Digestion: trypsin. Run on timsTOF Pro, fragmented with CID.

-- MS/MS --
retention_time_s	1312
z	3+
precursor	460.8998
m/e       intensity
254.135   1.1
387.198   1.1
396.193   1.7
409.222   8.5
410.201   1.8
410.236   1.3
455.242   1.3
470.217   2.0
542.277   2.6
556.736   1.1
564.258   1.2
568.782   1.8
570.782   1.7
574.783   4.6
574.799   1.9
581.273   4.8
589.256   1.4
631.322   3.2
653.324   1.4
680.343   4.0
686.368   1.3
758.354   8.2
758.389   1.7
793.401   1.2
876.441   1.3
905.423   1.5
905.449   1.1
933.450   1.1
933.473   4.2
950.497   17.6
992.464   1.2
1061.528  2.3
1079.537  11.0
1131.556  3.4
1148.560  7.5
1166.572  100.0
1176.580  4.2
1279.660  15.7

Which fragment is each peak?
409.222 [y3]; 581.273 [y5]; 680.343 [y6]; 950.497 [y9]; 1079.537 [y10]; 1166.572 [y11]; 1279.660 [y12]; 564.258 [y5-NH3]; 876.441 [y8-NH3]; 933.450 [y9-NH3]; 1061.528 [y10-H2O]; 1148.560 [y11-H2O]; 574.783 [y11-H2O++]; 631.322 [y12-H2O++]

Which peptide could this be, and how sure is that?
TLSEGGRVGDFSR 99%

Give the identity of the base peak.
The identity of the m/z 1166.572 peak is y11: the last 11 residues (SEGGRVGDFSR), charge 1+.

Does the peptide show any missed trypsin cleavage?
Yes; the enzyme missed 1, after R7.

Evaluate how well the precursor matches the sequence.
The theoretical m/z is 460.9004, which gives an error of -1.3 ppm.

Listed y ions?
y3, y5, y6, y9, y10, y11 and y12.